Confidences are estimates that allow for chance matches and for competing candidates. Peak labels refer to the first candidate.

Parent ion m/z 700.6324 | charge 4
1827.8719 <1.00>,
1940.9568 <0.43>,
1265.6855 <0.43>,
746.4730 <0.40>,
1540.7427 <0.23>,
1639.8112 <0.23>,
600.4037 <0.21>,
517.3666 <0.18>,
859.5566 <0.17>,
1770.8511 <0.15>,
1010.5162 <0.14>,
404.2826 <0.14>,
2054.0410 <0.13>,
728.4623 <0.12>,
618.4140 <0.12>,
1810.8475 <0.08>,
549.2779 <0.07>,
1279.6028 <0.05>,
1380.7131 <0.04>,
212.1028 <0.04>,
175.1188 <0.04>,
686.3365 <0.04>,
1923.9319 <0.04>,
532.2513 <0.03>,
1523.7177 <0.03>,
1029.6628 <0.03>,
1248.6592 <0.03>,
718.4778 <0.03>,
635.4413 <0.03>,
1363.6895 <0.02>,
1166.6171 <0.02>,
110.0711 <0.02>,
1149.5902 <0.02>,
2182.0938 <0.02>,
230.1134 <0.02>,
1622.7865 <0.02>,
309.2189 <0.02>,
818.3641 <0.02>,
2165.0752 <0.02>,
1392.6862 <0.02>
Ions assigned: 175.12 is y1, 549.28 is y4, 686.34 is y5, 1010.52 is y8, 1166.62 is y9, 1265.69 is y10, 1380.71 is y11, 1540.74 is y12, 1639.81 is y13, 1770.85 is y14, 1827.87 is y15, 1940.96 is y16, 2054.04 is y17, 2182.09 is y18, 404.28 is b1, 517.37 is b2, 618.41 is b3, 746.47 is b4, 859.56 is b5, 1029.66 is b7, 532.25 is y4-NH3, 1149.59 is y9-NH3, 1248.66 is y10-NH3, 1363.69 is y11-NH3, 1523.72 is y12-NH3, 1622.79 is y13-NH3, 1810.85 is y15-NH3, 1923.93 is y16-NH3, 2165.08 is y18-NH3, 600.40 is b3-H2O, 728.46 is b4-H2O, 718.48 is a4, 212.10 is internal PN, 230.11 is internal TQ, 110.07 is imm H
Match: [TMTpro]-VLTQLLGMVC[Carbamidomethyl]DVRPQVHPNYR
How sure: high, 99%
Next best: none in contention
Mods: a TMTpro tag on the N-terminus and carbamidomethylation on C10; Formula: C117[13C]7H204N34[15N]2O33S2; Precursor mass error: -0.1 ppm; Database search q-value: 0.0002; Residues whose order the peaks leave open: P14-V16, P18-Y20

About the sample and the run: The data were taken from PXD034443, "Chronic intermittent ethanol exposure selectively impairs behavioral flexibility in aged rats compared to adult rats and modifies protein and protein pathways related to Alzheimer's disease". The sample under study is from Rattus norvegicus. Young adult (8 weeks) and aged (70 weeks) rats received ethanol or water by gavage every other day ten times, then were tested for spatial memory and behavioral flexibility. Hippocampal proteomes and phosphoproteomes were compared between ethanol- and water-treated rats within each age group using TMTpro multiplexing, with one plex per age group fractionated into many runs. Peptides were produced with trypsin as the protease. The mass spectrometer used for acquisition was Q Exactive HF.